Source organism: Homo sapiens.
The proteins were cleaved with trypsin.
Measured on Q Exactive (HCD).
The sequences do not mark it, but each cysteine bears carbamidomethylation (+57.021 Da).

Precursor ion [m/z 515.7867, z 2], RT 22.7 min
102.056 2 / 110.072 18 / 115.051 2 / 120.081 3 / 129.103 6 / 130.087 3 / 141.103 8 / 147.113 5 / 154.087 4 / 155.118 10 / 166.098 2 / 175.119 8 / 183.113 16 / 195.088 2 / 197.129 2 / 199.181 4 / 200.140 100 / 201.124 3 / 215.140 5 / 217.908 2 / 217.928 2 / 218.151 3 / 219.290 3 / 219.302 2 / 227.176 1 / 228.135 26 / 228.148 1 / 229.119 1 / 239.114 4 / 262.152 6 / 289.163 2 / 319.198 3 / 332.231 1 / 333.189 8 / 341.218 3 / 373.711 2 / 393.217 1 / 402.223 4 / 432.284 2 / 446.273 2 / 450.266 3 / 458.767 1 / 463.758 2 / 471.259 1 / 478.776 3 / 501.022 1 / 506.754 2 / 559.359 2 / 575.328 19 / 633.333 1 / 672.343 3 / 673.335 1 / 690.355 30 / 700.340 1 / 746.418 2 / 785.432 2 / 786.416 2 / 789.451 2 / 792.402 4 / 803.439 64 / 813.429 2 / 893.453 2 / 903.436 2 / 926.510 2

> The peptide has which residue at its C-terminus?
R, that is, arginine.

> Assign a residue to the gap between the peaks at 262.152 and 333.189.
Observed 71.037, residue mass 71.037, matched to alanine (A).

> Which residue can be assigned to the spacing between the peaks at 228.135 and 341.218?
The gap amounts to 113.083; the matching residue is leucine or isoleucine (L/I) at residue mass 113.084.

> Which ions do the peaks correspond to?
y1	175.119
int. II-28	199.181
a2	200.140
int. ID-28	201.124
int. II	227.176
b2	228.135
int. ID	229.119
y2	262.152
y3	333.189
b3	341.218
y6-18^2+	393.217
y6^2+	402.223
y7^2+	458.767
int. IDK[GG]	471.259
y4	575.328
y5-18	672.343
y5-17	673.335
y5	690.355
y6-18	785.432
y6-17	786.416
y6	803.439

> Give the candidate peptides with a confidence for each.
  NIIDK[GG]ASR (prob. 99%)

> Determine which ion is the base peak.
m/z 200.140 corresponds to a2, i.e. the first 2 residues (NI), charge 1+, minus CO.